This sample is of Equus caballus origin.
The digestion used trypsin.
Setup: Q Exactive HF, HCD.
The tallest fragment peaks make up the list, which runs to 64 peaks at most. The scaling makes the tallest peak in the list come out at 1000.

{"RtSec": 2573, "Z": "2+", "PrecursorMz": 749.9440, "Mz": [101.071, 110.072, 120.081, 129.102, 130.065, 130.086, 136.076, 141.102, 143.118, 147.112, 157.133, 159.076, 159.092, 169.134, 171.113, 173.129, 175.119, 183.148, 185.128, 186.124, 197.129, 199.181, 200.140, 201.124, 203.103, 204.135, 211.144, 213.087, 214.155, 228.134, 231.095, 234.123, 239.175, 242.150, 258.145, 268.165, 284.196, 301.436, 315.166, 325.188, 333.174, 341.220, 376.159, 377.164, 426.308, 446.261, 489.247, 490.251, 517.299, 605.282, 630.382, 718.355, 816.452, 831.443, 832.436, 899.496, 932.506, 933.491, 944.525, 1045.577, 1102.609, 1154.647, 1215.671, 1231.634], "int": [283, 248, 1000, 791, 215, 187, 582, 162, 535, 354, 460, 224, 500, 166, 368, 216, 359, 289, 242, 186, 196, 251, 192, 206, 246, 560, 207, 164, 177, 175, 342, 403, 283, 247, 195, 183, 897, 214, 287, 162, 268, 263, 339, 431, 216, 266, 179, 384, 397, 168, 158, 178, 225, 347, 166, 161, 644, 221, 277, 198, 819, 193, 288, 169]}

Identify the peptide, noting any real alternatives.
LGLLGLSNTLAIEGK (confident)

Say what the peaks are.
y1-18	129.10
y1-17	130.09
a2	143.12
y1	147.11
b2	171.11
y2-18	186.12
y2	204.14
internal-GLS	258.15
b3	284.20
y3-18	315.17
y3	333.17
internal-GLLG	341.22
y4	446.26
y5	517.30
y6	630.38
y9	932.51
y10	1045.58
y11	1102.61

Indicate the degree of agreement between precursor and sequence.
The m/z calculates to 749.9456, so the error is -2.1 ppm.